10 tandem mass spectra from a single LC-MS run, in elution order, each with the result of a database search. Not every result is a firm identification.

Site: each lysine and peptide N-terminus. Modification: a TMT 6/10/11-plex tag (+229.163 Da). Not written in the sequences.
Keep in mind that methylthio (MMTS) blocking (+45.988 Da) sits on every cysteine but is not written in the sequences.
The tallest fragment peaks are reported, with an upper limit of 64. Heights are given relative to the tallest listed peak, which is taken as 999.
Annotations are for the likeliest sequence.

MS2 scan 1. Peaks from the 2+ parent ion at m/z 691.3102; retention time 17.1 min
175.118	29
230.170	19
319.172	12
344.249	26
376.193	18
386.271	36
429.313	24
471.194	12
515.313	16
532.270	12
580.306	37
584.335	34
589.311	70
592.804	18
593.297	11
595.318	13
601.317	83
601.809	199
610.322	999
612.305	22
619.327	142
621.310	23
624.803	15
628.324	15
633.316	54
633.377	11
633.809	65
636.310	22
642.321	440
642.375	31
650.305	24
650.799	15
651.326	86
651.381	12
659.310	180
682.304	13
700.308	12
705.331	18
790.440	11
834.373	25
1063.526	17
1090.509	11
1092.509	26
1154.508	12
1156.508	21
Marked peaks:
175.12  y1 +R
319.17  y3 +GS
700.31  y6 +FSM[Oxidation]
386.27  b1 +R
515.31  b2 +E
636.31  y6-CH4SO
584.34  b3-H3PO4
642.32  p-H3PO4^2
659.31  p-CH4SO^2
230.17  whole tag
Shortlist:
* RES[Phospho]FSM[Oxidation]GSR (confidence 65%)
* other (confidence 35%)

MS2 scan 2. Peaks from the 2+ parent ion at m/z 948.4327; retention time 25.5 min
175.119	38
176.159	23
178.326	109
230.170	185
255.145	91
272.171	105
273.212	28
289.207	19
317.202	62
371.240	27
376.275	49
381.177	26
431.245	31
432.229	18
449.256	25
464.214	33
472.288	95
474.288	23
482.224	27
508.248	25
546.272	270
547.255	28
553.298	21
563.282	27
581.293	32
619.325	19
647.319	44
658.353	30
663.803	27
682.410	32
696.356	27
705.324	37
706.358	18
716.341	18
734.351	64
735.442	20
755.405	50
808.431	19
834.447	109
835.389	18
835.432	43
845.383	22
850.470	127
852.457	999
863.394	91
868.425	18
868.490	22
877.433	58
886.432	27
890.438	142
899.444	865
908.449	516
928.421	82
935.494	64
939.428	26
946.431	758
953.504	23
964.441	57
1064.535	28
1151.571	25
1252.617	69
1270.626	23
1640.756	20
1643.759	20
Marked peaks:
175.12  y1 +R
272.17  y2 +P
371.24  y3 +V
472.29  y4 +T
658.35  y6 +GE
755.41  y7 +P
852.46  y8 +P
953.50  y9 +T
317.20  b1 +S
431.25  b2 +N
546.27  b3 +D
647.32  b4 +T
255.15  y2-NH3
834.45  y8-H2O
835.43  y8-NH3
935.49  y9-H2O
1064.54  y10-H2O
1151.57  y11-H3PO4
1252.62  y12-H3PO4
716.34  b5-H3PO4
845.38  b6-H3PO4
946.43  b7-H3PO4
289.21  a1
619.33  a4
899.44  p-H3PO4^2
939.43  p-H2O^2
381.18  internal PPGE
482.22  internal PPGET
581.29  internal PPGETV
230.17  whole tag
Shortlist:
* SNDTS[Phospho]Q[Deamidated]TPPGETVPR (confidence 90%)
Theoretical neutral mass: 1894.8513 Da
Explained intensity: 69%

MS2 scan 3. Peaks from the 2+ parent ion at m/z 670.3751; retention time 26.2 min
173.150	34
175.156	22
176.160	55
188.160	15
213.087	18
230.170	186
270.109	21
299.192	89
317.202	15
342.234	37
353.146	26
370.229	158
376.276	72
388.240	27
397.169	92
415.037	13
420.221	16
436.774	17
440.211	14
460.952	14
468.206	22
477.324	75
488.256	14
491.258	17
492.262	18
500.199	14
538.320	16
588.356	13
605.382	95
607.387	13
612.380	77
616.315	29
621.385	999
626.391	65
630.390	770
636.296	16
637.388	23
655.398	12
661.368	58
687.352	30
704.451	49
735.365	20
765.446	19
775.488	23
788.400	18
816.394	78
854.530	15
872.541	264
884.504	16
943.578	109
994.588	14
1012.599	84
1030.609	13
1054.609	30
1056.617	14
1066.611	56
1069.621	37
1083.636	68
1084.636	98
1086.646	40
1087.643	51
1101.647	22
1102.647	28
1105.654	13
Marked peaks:
376.28  y1 +K
477.32  y2 +T
605.38  y3 +Q
704.45  y4 +V
775.49  y5 +A
872.54  y6 +P
436.77  y6^2
943.58  y7 +A
397.17  b1 +S[Phospho]
468.21  b2 +A
636.30  b4 +PA
735.37  b5 +V
588.36  y3-NH3
854.53  y6-H2O
370.23  b2-H3PO4
538.32  b4-H3PO4
637.39  b5-H3PO4
765.45  b6-H3PO4
440.21  a2
621.39  p-H3PO4^2
661.37  p-H2O^2
230.17  whole tag
Shortlist:
* S[Phospho]APAVQTK (confidence 99%)
Theoretical neutral mass: 1338.7314 Da
Explained intensity: 52%
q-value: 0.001

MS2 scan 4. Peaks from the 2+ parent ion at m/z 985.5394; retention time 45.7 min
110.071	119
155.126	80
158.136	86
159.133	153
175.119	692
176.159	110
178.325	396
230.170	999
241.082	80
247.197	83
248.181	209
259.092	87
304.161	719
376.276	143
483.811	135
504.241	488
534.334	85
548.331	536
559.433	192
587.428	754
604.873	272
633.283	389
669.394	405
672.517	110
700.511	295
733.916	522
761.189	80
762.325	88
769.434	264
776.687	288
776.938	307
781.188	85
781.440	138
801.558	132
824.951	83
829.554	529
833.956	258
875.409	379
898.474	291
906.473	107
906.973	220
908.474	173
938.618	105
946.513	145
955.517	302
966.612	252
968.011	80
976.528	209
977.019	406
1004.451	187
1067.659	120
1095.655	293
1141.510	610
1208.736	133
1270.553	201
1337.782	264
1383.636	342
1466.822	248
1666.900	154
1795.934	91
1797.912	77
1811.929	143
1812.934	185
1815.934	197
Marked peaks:
175.12  y1 +R
304.16  y2 +E
504.24  y4 +AE
633.28  y5 +E
762.33  y6 +E
875.41  y7 +L
1004.45  y8 +E
1141.51  y9 +H
1270.55  y10 +Q[Deamidated]
1383.64  y11 +I
587.43  b1 +K
700.51  b2 +I
829.55  b3 +Q[Deamidated]
966.61  b4 +H
1095.66  b5 +E
1208.74  b6 +L
604.87  b6^2
1337.78  b7 +E
669.39  b7^2
1466.82  b8 +E
733.92  b8^2
769.43  b9^2 +A
1666.90  b10 +E
833.96  b10^2
1795.93  b11 +E
898.47  b11^2
824.95  b10-H2O^2
559.43  a1
672.52  a2
801.56  a3
938.62  a4
1067.66  a5
976.53  p-H2O^2
977.02  p-NH3^2
241.08  internal EE-H2O
259.09  internal EE
110.07  immonium H
230.17  whole tag
Shortlist:
* KIQ[Deamidated]HELEEAEER (confidence 50%)
* KLQ[Deamidated]HELEEAEER (confidence 50%)
I/L variants: identical fragment masses.

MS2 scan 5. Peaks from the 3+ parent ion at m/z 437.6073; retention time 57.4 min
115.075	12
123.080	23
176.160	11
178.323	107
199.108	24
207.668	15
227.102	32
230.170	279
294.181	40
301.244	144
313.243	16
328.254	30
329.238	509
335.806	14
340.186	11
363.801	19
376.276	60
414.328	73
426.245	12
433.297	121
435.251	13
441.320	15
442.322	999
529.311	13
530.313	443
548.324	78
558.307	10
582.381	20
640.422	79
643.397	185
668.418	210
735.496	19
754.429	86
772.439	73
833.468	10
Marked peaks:
376.28  y1 +K
433.30  y2 +G
530.31  y3 +N[Ammonia-loss]
643.40  y4 +L
772.44  y5 +E
435.25  y6^2 +P
329.24  b1 +V
442.32  b2 +I
668.42  b4 +PE
754.43  y5-H2O
426.25  y6-H2O^2
301.24  a1
414.33  a2
640.42  a4
199.11  internal PE-CO
227.10  internal PE
340.19  internal IPE
230.17  whole tag
Shortlist:
* VIPELN[Ammonia-loss]GK (confidence 75%)
* other (confidence 25%)

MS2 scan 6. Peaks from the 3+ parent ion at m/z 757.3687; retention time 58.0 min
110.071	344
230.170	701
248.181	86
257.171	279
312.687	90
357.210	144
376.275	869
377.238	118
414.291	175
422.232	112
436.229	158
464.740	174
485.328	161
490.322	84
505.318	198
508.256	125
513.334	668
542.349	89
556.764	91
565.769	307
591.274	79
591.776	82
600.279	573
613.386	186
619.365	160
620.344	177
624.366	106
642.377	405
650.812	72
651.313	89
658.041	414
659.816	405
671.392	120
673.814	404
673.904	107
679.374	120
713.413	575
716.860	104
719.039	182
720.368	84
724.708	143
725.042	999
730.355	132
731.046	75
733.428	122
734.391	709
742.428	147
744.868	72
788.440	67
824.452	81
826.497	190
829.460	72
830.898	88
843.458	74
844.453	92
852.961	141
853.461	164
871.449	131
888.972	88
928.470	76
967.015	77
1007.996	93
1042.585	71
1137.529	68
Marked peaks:
376.28  y1 +K
513.33  y2 +H
257.17  y2^2
642.38  y3 +E
713.41  y4 +A
357.21  y4^2
826.50  y5 +L
377.24  b1 +F
490.32  b2 +L
619.37  b3 +Q[Deamidated]
734.39  b4 +D
871.45  b5 +H
436.23  b5^2
928.47  b6 +G
464.74  b6^2
624.37  y3-H2O
312.69  y3-H2O^2
1042.59  y7-H2O
556.76  b8-H3PO4^2
600.28  b9-H3PO4^2
673.81  b10-H3PO4^2
730.36  b11-H3PO4^2
843.46  a5
724.71  p-H3PO4^3
110.07  immonium H
230.17  whole tag
Shortlist:
* FLQ[Deamidated]DHGS[Phospho]DSFLAEHK (confidence 80%)
* other (confidence 20%)

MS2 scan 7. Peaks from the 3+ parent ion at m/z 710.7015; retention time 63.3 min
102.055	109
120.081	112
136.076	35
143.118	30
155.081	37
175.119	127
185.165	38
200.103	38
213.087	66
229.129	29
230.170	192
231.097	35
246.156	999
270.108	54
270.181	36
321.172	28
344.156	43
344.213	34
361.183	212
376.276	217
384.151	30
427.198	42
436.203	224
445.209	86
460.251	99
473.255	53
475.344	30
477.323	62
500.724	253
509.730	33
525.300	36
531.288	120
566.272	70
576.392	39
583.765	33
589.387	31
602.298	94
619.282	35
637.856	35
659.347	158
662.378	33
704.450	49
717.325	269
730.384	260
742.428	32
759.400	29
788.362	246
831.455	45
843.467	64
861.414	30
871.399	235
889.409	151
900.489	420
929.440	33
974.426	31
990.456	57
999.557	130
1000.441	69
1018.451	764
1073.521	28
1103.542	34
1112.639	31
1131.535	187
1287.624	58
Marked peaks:
175.12  y1 +R
246.16  y2 +A
361.18  y3 +N[Deamidated]
460.25  y4 +V
531.29  y5 +A
659.35  y6 +Q
730.38  y7 +A
843.47  y8 +L
900.49  y9 +G
999.56  y10 +V
1112.64  y11 +L
344.21  b1 +N
473.26  b2 +E
602.30  b3 +E
717.33  b4 +D
788.36  b5 +A
889.41  b6 +T
1018.45  b7 +E
1131.54  b8 +L
1287.62  b10 +VG
229.13  y2-NH3
344.16  y3-NH3
871.40  b6-H2O
1000.44  b7-H2O
861.41  a6
990.46  a7
1103.54  a8
200.10  internal AQ
213.09  internal TE-H2O
231.10  internal TE
270.18  internal LVG
102.06  immonium E
230.17  whole tag
Shortlist:
* NEEDATELVGLAQAVN[Deamidated]AR (confidence 99%)
Theoretical neutral mass: 2129.0803 Da
Explained intensity: 74%
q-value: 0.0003

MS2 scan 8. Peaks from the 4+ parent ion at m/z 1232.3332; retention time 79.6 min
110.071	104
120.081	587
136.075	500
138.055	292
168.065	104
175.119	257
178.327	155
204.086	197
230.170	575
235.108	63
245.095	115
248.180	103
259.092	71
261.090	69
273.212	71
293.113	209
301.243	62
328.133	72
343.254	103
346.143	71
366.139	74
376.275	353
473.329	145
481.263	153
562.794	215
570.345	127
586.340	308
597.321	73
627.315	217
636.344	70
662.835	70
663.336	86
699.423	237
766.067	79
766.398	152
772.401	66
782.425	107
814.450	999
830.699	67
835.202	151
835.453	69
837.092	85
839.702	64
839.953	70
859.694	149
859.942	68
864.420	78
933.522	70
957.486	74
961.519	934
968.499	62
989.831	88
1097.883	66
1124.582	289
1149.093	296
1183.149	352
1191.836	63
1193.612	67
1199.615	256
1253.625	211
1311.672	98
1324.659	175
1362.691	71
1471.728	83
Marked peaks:
175.12  y1 +R
597.32  y4 +EHR
636.34  y10^2
343.25  b1 +L
586.34  b3 +NE
699.42  b4 +I
814.45  b5 +D
961.52  b6 +F
1124.58  b7 +Y
1253.63  b8 +E
1324.66  b9 +A
1471.73  b10 +F
864.42  y14-H3PO4^2
1149.09  y17-H3PO4^2
1311.67  y20-H3PO4^2
933.52  a6
235.11  internal SF
259.09  internal EE
293.11  internal YE
570.35  internal PDK
782.43  internal PDKPN[Deamidated]
110.07  immonium H
120.08  immonium F
136.08  immonium Y
230.17  whole tag
Shortlist:
* LNEIDFYEAFM[Oxidation]EEPMTIPDKPN[Deamidated]S[Phospho]EEEIVSFVEEHRR as its M+1 isotope (confidence 80%)
* other (confidence 20%)

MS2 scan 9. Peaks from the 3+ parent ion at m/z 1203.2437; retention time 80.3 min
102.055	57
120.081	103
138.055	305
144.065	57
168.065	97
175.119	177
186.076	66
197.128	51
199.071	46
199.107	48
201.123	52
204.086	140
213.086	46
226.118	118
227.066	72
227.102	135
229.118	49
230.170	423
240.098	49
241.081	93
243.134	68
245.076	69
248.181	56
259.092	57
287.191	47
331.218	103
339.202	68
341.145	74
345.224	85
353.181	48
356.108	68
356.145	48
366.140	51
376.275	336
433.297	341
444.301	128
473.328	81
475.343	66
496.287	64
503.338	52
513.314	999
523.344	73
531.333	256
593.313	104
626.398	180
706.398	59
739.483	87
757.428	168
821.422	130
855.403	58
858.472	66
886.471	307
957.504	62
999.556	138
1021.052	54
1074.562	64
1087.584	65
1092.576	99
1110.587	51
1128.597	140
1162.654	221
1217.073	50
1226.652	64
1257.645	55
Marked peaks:
175.12  y1 +R
345.22  y3 +GL
513.31  y5 +PA
626.40  y6 +L
739.48  y7 +L
1226.65  y11
331.22  b1 +T
444.30  b2 +L
531.33  b3 +S
757.43  b5 +PE
886.47  b6 +E
999.56  b7 +L
1128.60  b8 +E
496.29  y5-NH3
1162.65  y11-CH4SO
1110.59  b8-H2O
503.34  a3
858.47  a6
226.12  internal PAG
339.20  internal LPAG
341.15  internal PEN
356.15  internal PEE
102.06  immonium E
230.17  whole tag
Shortlist:
* TLSPEELEQLDCELQEMDPENM[Oxidation]LLPAGLR as its M+3 isotope (confidence 55%)
* TLSPEELEQ[Deamidated]LDCELQEMDPENM[Oxidation]LLPAGLR as its M+2 isotope (confidence 30%)
* other (confidence 15%)
The 1 Da shift has two readings: isotope or deamidation.

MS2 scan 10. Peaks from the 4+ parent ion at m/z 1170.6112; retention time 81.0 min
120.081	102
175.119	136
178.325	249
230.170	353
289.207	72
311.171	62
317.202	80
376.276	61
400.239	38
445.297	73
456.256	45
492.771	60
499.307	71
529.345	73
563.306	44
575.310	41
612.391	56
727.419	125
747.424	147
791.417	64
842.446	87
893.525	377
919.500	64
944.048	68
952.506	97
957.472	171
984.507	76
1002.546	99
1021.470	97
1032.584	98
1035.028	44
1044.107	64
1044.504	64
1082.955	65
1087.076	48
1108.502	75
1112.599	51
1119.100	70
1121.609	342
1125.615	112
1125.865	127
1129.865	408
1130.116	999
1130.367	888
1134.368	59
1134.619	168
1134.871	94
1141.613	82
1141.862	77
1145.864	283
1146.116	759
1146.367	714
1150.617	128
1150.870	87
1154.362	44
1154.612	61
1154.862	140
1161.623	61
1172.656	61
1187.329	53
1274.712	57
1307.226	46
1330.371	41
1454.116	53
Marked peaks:
175.12  y1 +R
529.35  y4 +QLL
919.50  y7 +NFE
1032.58  y8 +I
1161.62  y9 +E
1274.71  y10 +L
893.53  y13^2 +PGK
944.05  y14^2 +T
1044.11  y16^2 +SL
1172.66  y18^2 +QE
317.20  b1 +S
563.31  b3 +M[Oxidation]V
791.42  b5 +LD
1021.47  b7 +DD
1108.50  b8 +S
984.51  b13^2
1035.03  b14^2 +T
1307.23  y21-H3PO4^2
400.24  b2-CH4SO
499.31  b3-CH4SO
612.39  b4-CH4SO
727.42  b5-CH4SO
842.45  b6-CH4SO
957.47  b7-CH4SO
1044.50  b8-CH4SO
289.21  a1
1145.86  p-H3PO4^4
1154.36  p-CH4SO^4
120.08  immonium F
230.17  whole tag
1146.12  p-H3PO4^4 13C
1146.37  p-H3PO4^4 13C2
1154.61  p-CH4SO^4 13C
1154.86  p-CH4SO^4 13C2
Shortlist:
* SM[Oxidation]VLDDDSPEIYKTVS[Phospho]QESLTPGKLEINFEQLLR as its M+1 isotope (confidence 75%)
* SM[Oxidation]VLDDDSPEIY[Phospho]KTVSQESLTPGKLEINFEQLLR as its M+1 isotope (confidence 10%)
* SM[Oxidation]VLDDDSPEIYKT[Phospho]VSQESLTPGKLEINFEQLLR as its M+1 isotope (confidence 5%)
The peaks do not settle the modification site.

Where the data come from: Sample origin: Mus musculus. Sample details: strain: C57BL/6J; material: quadriceps muscle; extract: TiO2 phosphopeptide enrichment (acetyl-lysine flow-through); sex: male; mixed groups: young, aged, aged + Corylin, pooled reference. The digestion used trypsin. Which instrument? Orbitrap Fusion Lumos.